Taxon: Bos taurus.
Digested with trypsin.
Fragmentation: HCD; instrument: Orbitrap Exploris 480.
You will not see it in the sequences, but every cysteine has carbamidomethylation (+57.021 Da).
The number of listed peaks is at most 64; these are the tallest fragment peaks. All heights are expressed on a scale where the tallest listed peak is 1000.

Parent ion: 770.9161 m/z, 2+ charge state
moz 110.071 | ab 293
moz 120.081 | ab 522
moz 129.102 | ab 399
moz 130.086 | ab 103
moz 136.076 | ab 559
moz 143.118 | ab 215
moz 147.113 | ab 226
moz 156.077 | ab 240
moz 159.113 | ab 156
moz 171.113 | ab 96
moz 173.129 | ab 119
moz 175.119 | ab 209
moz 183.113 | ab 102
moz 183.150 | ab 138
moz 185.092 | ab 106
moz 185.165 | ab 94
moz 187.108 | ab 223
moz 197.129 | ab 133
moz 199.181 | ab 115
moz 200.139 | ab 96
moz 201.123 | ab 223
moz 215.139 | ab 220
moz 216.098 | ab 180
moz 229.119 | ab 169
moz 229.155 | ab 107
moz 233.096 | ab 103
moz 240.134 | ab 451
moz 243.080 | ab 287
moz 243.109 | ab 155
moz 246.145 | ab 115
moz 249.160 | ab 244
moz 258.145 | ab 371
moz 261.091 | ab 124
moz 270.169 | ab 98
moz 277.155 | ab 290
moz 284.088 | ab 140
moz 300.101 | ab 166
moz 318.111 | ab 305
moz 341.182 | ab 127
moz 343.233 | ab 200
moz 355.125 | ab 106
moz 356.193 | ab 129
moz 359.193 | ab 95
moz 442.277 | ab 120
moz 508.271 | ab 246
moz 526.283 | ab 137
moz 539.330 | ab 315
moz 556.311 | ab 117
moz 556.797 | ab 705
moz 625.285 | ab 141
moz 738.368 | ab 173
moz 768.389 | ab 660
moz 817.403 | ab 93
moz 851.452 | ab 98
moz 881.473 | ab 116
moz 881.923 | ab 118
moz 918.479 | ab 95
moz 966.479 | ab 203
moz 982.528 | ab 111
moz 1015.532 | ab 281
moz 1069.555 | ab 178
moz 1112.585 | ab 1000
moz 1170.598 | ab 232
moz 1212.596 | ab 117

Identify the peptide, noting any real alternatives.
LSGLTSTLPDTVLSH
Probability correct: 0.99

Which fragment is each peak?
imm. H (110.07), y1 (156.08), a2 (173.13), b2-H2O (183.11), b2 (201.12), b3-H2O (240.13), y2 (243.11), b3 (258.15), y3 (356.19), int. SGLT (359.19), y5 (556.31), y7 (768.39), y8 (881.47), y9 (982.53), y10 (1069.56), y11 (1170.60)

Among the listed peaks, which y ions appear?
y1, y2, y3, y5, y7, y8, y9, y10 and y11.